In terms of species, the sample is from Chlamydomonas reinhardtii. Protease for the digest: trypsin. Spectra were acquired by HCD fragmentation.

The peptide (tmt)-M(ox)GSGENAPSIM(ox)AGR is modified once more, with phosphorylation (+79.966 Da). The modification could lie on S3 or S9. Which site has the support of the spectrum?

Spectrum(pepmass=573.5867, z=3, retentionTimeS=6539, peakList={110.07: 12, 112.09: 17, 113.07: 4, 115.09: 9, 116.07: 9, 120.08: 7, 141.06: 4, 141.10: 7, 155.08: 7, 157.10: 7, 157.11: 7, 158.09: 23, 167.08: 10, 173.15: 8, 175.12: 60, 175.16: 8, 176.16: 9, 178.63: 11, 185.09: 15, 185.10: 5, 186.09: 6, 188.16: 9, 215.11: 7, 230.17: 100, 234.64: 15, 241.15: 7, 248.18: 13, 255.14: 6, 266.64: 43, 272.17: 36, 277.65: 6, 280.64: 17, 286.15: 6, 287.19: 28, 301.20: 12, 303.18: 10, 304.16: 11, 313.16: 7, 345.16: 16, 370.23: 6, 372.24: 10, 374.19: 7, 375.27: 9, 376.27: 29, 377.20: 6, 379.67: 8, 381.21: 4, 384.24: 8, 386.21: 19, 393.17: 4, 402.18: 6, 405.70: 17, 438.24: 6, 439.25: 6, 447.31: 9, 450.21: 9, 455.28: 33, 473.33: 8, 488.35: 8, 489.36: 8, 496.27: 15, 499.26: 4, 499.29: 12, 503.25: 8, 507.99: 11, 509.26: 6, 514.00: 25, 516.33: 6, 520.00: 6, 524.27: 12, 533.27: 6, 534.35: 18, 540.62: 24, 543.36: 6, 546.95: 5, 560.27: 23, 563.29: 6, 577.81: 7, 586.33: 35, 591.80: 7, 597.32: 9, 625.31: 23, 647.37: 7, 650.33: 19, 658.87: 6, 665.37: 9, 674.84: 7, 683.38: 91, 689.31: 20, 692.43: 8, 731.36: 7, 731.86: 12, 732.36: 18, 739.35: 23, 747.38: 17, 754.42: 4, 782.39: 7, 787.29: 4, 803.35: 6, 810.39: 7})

The site is S3, and the peptide is written (tmt)-M(ox)GS(ph)GENAPSIM(ox)AGR. Fits S3, not S9: y7 2+ at 374.19, y6 at 650.33 and y7 at 747.38.

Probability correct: 99%
Peak labels:
Imm-R-NH3	112.09
y1-H2O	157.11
y1-NH3	158.09
y1	175.12
y2-NH3	215.11
cleaved tag	230.17
y3-NH3	286.15
y3	303.18
b2-CH4SO	370.23
y7 2+	374.19
b1	377.20
y4-CH4SO	386.21
y4	450.21
y5-CH4SO	499.29
b3-H3PO4	503.25
b4-H3PO4	560.27
y5	563.29
y6-CH4SO	586.33
y6	650.33
y7-CH4SO	683.38
b5-H3PO4	689.31
y7	747.38
y8-CH4SO	754.42
b5	787.29
b6-H3PO4	803.35